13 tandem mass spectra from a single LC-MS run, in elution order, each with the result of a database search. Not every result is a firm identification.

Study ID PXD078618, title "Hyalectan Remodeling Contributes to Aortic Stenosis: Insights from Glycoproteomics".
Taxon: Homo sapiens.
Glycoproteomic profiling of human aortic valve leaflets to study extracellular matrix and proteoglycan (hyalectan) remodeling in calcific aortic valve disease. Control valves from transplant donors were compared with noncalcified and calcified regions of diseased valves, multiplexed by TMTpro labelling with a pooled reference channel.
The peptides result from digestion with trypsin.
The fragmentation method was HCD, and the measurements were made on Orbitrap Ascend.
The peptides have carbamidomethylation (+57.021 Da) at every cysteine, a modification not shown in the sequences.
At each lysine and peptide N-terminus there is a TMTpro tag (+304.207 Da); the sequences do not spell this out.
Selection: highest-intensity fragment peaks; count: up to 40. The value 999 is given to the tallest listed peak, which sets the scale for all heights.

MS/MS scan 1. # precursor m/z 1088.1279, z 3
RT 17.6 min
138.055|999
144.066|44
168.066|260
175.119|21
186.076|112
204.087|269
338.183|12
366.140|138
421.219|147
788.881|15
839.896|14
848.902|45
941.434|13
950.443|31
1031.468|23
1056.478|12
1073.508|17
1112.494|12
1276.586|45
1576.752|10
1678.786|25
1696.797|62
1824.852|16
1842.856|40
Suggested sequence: EEQYN(+1768.64)STYR (90%)
Molecular formula: C126[13C]7H209N19[15N]2O72
Mass error: +3.2 ppm
Share of listed intensity explained: 93%
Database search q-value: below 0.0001
Annotation: {"HexNAc fragment": 138.055, "HexNAc fragment": 144.066, "HexNAc-2H2O": 168.066, "y1": 175.119, "HexNAc-H2O": 186.076, "HexNAc": 204.087, "y2": 338.183, "HexHexNAc": 366.140, "y3-H2O": 421.219, "Y1++": 848.902, "b5-H2O": 950.443, "Y3++": 1031.468, "Y4++": 1112.494, "Y1": 1696.797, "Y1+Fuc": 1842.856}

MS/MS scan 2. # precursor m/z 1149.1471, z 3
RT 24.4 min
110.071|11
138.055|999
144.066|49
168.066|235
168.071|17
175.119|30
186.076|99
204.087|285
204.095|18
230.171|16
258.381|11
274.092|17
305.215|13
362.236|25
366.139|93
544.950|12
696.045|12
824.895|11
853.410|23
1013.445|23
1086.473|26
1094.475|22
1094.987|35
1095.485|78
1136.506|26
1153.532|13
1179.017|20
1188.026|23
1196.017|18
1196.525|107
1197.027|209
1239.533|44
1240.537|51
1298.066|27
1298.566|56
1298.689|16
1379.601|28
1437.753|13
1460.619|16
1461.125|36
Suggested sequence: no reliable match

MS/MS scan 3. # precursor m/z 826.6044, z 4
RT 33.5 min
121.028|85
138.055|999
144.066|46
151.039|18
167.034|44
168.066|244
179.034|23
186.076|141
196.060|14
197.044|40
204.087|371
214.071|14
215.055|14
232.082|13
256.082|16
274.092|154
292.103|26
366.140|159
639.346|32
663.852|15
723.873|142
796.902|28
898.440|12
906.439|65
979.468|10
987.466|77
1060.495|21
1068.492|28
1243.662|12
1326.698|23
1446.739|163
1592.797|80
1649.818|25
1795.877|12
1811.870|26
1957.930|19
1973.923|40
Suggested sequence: no peptide assigned

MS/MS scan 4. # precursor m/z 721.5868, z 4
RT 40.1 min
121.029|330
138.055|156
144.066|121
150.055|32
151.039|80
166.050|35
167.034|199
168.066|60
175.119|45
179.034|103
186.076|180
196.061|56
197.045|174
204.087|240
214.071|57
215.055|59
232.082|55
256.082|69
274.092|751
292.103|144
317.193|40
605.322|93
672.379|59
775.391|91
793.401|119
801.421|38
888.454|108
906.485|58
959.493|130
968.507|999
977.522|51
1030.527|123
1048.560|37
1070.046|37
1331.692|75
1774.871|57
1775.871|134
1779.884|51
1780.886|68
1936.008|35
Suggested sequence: GQDSTIAASEQQVAAR with O-linked sugar of composition HexNAc1Hex1NeuAc2 (+947.323 Da); the site is not settled (90%)
Annotation: {"HexNAc fragment": 138.055, "HexNAc fragment": 144.066, "HexNAc-2H2O": 168.066, "y1": 175.119, "HexNAc-H2O": 186.076, "HexNAc": 204.087, "NeuAc-H2O": 274.092, "NeuAc": 292.103, "y3": 317.193, "b3": 605.322, "y6": 672.379, "b5-H2O": 775.391, "b5": 793.401, "y7": 801.421, "y8": 888.454, "b6": 906.485, "y9": 959.493, "Y0++": 968.507, "b7": 977.522, "y10": 1030.527, "b8": 1048.560, "Y1++": 1070.046, "y13": 1331.692, "Y0": 1936.008}

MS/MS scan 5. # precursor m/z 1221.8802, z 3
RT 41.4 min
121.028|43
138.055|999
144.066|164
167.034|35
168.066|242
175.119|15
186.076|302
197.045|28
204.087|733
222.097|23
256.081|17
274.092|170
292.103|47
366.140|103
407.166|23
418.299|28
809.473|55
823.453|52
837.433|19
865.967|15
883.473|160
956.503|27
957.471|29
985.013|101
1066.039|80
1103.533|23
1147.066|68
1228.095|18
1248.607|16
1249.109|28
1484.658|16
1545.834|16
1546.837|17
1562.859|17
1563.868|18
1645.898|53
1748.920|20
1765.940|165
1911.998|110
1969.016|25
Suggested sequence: LYLDHNN(+2100.76)LTR (90%)
Molecular formula: C144[13C]7H244N24[15N]2O77
Mass error: +1.0 ppm
Share of listed intensity explained: 89%
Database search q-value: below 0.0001
Annotation: {"HexNAc fragment": 138.055, "HexNAc fragment": 144.066, "HexNAc-2H2O": 168.066, "y1": 175.119, "HexNAc-H2O": 186.076, "HexNAc": 204.087, "NeuAc-H2O": 274.092, "NeuAc": 292.103, "HexHexNAc": 366.140, "b1": 418.299, "b4": 809.473, "Y1++": 883.473, "Y1+Fuc++": 956.503, "Y2++": 985.013, "Y3++": 1066.039, "Y4++": 1147.066, "Y5++": 1228.095, "Y0": 1562.859, "Y0 M+1": 1563.868, "Y1": 1765.940, "Y1+Fuc": 1911.998, "Y2": 1969.016}

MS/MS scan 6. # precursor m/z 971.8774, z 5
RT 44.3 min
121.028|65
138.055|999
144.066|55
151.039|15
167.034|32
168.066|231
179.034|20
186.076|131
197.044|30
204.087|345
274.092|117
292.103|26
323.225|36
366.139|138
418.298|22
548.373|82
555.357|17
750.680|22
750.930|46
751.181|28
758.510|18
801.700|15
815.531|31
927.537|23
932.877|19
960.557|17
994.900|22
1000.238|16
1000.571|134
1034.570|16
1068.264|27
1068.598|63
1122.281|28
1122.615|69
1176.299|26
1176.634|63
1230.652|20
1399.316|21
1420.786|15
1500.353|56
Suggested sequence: unidentified

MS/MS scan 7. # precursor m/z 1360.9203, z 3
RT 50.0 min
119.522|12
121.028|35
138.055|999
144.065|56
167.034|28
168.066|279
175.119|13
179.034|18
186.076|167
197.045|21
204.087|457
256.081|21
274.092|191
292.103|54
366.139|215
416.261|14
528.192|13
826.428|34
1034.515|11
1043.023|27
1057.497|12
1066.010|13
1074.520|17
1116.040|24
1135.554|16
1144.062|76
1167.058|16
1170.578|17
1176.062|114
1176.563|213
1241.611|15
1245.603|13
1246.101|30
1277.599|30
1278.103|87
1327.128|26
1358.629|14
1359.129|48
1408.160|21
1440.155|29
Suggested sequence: GTFTDCALANM(+15.99)TEQIR plus an N-glycan near 1931 Da; its composition is open, taking the precursor as the M+2 isotope peak (90%)
Annotation: {"HexNAc fragment": 138.055, "HexNAc fragment": 144.065, "HexNAc-2H2O": 168.066, "y1": 175.119, "HexNAc-H2O": 186.076, "HexNAc": 204.087, "HexHexNAc": 366.139, "y3": 416.261, "Hex2HexNAc": 528.192, "b5": 826.428, "b7": 1057.497, "y9-NH3": 1074.520, "b8": 1170.578, "Y1++": 1176.062, "Y1++ M+1": 1176.563, "b9": 1241.611, "Y2++": 1277.599, "Y2++ M+1": 1278.103, "Y3++": 1358.629}

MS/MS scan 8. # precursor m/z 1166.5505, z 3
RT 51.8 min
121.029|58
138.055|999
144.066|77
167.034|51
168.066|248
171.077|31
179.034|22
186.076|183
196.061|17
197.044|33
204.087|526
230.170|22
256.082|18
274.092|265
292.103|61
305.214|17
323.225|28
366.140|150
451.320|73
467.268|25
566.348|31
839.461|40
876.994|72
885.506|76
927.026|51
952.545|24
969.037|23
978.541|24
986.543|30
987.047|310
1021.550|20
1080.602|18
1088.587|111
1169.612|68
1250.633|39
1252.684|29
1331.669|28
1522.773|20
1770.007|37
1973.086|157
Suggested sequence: NVTAQICIDK with an N-glycan of about 1728 Da, composition not settled (90%)
Annotation: {"HexNAc fragment": 138.055, "HexNAc fragment": 144.066, "HexNAc-2H2O": 168.066, "HexNAc-H2O": 186.076, "HexNAc": 204.087, "tag ion": 305.214, "HexHexNAc": 366.140, "y1": 451.320, "y2": 566.348, "y4": 839.461, "Y0++": 885.506, "y5": 952.545, "Y1++": 987.047, "y6": 1080.602, "Y2++": 1088.587, "Y3++": 1169.612, "Y4++": 1250.633, "y8": 1252.684, "Y5++": 1331.669, "Y0": 1770.007, "Y1": 1973.086}

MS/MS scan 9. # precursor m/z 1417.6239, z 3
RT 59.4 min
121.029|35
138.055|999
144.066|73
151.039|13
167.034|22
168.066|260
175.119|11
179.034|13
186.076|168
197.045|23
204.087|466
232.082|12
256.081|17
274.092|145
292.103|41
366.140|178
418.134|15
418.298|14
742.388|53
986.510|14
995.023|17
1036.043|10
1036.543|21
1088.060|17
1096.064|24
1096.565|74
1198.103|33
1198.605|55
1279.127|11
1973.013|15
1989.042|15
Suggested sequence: no peptide assigned

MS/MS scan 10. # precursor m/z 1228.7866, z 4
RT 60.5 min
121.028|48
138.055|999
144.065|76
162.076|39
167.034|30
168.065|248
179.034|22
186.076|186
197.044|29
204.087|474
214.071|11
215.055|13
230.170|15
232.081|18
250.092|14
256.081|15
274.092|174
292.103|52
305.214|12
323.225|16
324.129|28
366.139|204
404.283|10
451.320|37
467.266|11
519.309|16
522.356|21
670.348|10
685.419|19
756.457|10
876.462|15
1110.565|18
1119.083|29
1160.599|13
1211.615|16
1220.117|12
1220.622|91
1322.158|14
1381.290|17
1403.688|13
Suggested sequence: VDLEDFENNTAYAK, glycosylated (about 2675 Da of glycan, composition uncertain) (90%)
Annotation: {"HexNAc fragment": 138.055, "HexNAc fragment": 144.065, "HexNAc-2H2O": 168.065, "HexNAc-H2O": 186.076, "HexNAc": 204.087, "NeuAc-H2O": 274.092, "NeuAc": 292.103, "tag ion": 305.214, "HexHexNAc": 366.139, "b1": 404.283, "y1": 451.320, "b2": 519.309, "y2": 522.356, "y3": 685.419, "y4": 756.457, "b5": 876.462, "Y0++": 1119.083, "Y1++": 1220.622, "Y2++": 1322.158}

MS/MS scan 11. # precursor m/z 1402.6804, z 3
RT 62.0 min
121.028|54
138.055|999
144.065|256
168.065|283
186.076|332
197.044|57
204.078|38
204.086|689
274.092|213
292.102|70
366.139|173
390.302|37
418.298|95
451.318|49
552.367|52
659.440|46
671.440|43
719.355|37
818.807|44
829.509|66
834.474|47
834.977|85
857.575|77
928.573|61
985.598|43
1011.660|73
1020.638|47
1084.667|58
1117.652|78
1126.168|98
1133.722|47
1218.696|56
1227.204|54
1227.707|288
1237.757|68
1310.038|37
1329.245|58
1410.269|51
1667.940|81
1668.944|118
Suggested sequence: unassigned

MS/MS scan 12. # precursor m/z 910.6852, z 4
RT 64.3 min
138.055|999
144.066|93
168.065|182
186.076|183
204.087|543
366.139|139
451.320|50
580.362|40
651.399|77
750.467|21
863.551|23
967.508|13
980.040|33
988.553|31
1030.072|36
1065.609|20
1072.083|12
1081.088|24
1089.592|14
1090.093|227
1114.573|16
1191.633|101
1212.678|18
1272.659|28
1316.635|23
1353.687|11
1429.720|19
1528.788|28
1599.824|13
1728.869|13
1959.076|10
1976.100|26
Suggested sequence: N(+1663.61)MTLFSDLVAEK (90%)
Molecular formula: C140[13C]14H253N21[15N]4O71S
Mass error: +2.5 ppm
Share of listed intensity explained: 92%
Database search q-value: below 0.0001
Annotation: {"HexNAc fragment": 138.055, "HexNAc fragment": 144.066, "HexNAc-2H2O": 168.065, "HexNAc-H2O": 186.076, "HexNAc": 204.087, "HexHexNAc": 366.139, "y1": 451.320, "y2": 580.362, "y3": 651.399, "y4": 750.467, "y5": 863.551, "Y0++": 988.553, "y7": 1065.609, "Y1++": 1090.093, "Y2++": 1191.633, "y8": 1212.678, "Y3++": 1272.659, "Y4++": 1353.687, "Y0": 1976.100}

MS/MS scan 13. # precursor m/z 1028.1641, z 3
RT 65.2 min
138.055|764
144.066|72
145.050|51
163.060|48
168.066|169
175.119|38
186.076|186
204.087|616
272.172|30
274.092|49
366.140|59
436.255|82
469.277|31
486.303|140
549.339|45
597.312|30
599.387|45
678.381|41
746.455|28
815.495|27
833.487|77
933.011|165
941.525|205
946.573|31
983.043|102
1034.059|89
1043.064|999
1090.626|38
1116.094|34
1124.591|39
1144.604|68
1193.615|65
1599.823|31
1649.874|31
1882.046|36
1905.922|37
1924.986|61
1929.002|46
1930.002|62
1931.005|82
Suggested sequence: MIENGSLSFLPTLR with an N-glycan of about 1200 Da, composition not settled (90%)
Annotation: {"HexNAc fragment": 138.055, "HexNAc fragment": 144.066, "HexNAc-2H2O": 168.066, "y1": 175.119, "HexNAc-H2O": 186.076, "HexNAc": 204.087, "HexHexNAc": 366.140, "b1": 436.255, "y4-NH3": 469.277, "y4": 486.303, "b2": 549.339, "y5": 599.387, "b3": 678.381, "y6": 746.455, "y7": 833.487, "Y0++": 941.525, "y8": 946.573, "Y1++": 1043.064, "y10": 1090.626, "Y1+Fuc++": 1116.094, "Y2++": 1144.604, "Y0": 1882.046}